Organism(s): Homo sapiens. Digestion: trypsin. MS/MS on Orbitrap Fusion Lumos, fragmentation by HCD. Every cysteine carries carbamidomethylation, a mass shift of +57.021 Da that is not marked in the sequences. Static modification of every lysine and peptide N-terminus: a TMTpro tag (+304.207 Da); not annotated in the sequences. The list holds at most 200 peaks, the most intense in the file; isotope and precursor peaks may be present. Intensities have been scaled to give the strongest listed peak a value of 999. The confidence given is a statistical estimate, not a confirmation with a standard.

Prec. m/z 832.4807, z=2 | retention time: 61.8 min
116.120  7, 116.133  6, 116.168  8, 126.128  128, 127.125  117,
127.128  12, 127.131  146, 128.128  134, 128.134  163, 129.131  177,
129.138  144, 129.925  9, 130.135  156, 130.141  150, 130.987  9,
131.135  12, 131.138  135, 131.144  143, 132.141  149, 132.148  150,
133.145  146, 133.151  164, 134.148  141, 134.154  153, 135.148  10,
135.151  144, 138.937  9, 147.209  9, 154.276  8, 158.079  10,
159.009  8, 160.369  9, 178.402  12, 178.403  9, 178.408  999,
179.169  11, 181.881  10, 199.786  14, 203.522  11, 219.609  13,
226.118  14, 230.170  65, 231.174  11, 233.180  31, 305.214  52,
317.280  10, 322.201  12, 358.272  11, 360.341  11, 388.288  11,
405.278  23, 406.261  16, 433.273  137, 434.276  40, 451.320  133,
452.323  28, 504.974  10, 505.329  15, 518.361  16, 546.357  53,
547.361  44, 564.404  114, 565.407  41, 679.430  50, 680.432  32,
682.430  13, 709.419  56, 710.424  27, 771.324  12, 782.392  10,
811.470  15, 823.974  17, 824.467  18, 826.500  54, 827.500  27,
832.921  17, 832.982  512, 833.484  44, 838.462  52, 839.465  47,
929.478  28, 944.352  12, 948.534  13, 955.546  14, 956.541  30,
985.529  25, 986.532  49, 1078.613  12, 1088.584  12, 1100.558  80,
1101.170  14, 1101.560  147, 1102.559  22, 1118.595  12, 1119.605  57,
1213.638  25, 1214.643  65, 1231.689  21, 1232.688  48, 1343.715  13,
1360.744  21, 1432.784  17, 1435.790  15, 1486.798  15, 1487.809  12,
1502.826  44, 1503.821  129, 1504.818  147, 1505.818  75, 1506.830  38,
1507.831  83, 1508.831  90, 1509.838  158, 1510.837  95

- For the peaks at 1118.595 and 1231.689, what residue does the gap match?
  Peak-to-peak difference 113.094; matches leucine or isoleucine (L/I), residue mass 113.084.

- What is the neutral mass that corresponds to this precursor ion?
  Multiplying (m/z − 1.00728) by 2 gives a neutral mass of 1662.947 Da.

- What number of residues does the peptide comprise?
  It contains 8 residues.

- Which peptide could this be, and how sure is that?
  {"QLYEFDIK": "secure, 99%"}

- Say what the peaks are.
  * 451.320 = y1
* 564.404 = y2
* 679.430 = y3
* 826.500 = y4
* 955.546 = y5
* 1118.595 = y6
* 1231.689 = y7
* 433.273 = b1
* 546.357 = b2
* 709.419 = b3
* 838.462 = b4
* 985.529 = b5
* 1100.558 = b6
* 1213.638 = b7
* 405.278 = a1
* 518.361 = a2
* 823.974 = parent-17(2+)
* 305.214 = whole tag
* 126.128 = tag reporter
* 127.125 = tag reporter
* 127.128 = tag reporter
* 127.131 = tag reporter
* 128.128 = tag reporter
* 128.134 = tag reporter
* 129.131 = tag reporter
* 129.138 = tag reporter
* 130.135 = tag reporter
* 130.141 = tag reporter
* 131.135 = tag reporter
* 131.138 = tag reporter
* 131.144 = tag reporter
* 132.141 = tag reporter
* 132.148 = tag reporter
* 133.145 = tag reporter
* 133.151 = tag reporter
* 134.148 = tag reporter
* 134.154 = tag reporter
* 135.148 = tag reporter
* 135.151 = tag reporter
* 434.276 = b1 isotope
* 452.323 = y1 isotope
* 565.407 = y2 isotope
* 680.432 = y3 isotope
* 710.424 = b3 isotope
* 827.500 = y4 isotope
* 839.465 = b4 isotope

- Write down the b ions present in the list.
  b1, b2, b3, b4, b5, b6 and b7.

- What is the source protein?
  N-acetylglucosamine-6-sulfatase (GNS, P15586), residues 342 to 349.

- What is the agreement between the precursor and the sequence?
  Theoretical m/z = 832.4812, thus error = -0.6 ppm.

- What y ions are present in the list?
  y1, y2, y3, y4, y5, y6 and y7.